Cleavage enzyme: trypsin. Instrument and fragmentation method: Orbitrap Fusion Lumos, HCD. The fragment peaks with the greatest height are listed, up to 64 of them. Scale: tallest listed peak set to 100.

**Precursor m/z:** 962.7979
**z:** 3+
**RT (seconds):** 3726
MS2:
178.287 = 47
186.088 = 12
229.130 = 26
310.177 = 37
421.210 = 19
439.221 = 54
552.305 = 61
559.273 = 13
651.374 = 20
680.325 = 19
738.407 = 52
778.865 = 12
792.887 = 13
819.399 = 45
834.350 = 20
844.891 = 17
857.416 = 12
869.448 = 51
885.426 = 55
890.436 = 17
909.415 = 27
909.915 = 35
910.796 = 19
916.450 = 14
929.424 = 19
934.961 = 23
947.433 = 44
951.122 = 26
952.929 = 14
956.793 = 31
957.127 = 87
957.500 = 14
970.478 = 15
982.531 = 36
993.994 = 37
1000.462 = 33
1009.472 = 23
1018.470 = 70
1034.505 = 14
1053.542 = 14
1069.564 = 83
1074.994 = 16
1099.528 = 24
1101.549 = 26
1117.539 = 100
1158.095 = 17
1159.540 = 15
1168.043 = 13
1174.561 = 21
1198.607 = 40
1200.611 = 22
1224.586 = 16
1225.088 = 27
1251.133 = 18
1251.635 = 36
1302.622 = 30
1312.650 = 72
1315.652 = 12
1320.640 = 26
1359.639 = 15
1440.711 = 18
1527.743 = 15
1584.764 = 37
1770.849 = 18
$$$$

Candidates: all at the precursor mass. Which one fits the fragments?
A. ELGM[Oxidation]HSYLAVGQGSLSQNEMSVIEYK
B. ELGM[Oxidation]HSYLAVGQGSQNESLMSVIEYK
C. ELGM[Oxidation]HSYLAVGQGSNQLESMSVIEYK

Answer: B (ELGM[Oxidation]HSYLAVGQGSQNESLMSVIEYK). Number of matched b and y ions: 26 for A, 33 for B and 28 for C.

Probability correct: 99%
Fragment annotation:
* 186.09 = int(GQ)
* 310.18 = y2
* 421.21 = y3-H2O
* 439.22 = y3
* 552.31 = y4
* 559.27 = b10^2+
* 651.37 = y5
* 680.33 = b13^2+
* 738.41 = y6
* 778.87 = b15-H2O^2+
* 792.89 = y14^2+
* 834.35 = b7
* 844.89 = b16^2+
* 869.45 = y7
* 885.43 = y16^2+
* 909.42 = b17^2+
* 909.92 = b17^2+ iso1
* 929.42 = b8-H2O
* 934.96 = y17^2+
* 947.43 = b8
* 952.93 = b18^2+
* 956.79 = precursor-H2O^3+
* 957.13 = precursor-NH3^3+
* 970.48 = y18^2+
* 982.53 = y8
* 1000.46 = b9-H2O
* 1009.47 = b19^2+
* 1018.47 = b9
* 1053.54 = b10-CH4SO
* 1069.56 = y9
* 1074.99 = b20^2+
* 1099.53 = b10-H2O
* 1117.54 = b10
* 1159.54 = b22-NH3^2+
* 1168.04 = b22^2+
* 1174.56 = b11
* 1198.61 = y10
* 1224.59 = b23^2+
* 1225.09 = b23^2+ iso1
* 1302.62 = b12
* 1312.65 = y11
* 1359.64 = b13
* 1440.71 = y12
* 1527.74 = y13
* 1584.76 = y14